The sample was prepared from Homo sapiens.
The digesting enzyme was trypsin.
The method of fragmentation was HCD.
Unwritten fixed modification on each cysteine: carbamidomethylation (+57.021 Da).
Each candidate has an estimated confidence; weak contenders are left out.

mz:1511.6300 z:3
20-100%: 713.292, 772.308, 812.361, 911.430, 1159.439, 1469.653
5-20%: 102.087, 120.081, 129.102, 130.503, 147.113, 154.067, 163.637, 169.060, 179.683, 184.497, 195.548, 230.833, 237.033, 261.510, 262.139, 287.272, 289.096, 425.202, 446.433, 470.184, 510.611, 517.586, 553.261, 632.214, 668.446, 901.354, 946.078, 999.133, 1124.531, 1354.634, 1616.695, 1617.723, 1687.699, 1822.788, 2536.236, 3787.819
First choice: DGAEDGQVEEEPLN(+0.98)SEDDVSDEEGQELFDTENVVVCQYDK (outside chance); or DGAEDGQVEEEPLNSEDDVSDEEGQELFDTENVVVCQYDK with an M+1 precursor (outside chance); or DGAEDGQVEEEPLNSEDDVSDEEGQ(+0.98)ELFDTENVVVCQYDK (outside chance)
Measured neutral mass: 4531.868 Da
Fragment matches (first sequence):
mz,ion
120.081,imm. F
129.102,y1-H2O
147.113,y1
262.139,y2
289.096,internal CQ
425.202,y3
553.261,y4
713.292,y5
772.308,b8
812.361,y6
901.354,b9
911.430,y7
1124.531,y9
1159.439,b11
1354.634,y11
1469.653,y12
1687.699,y29 2+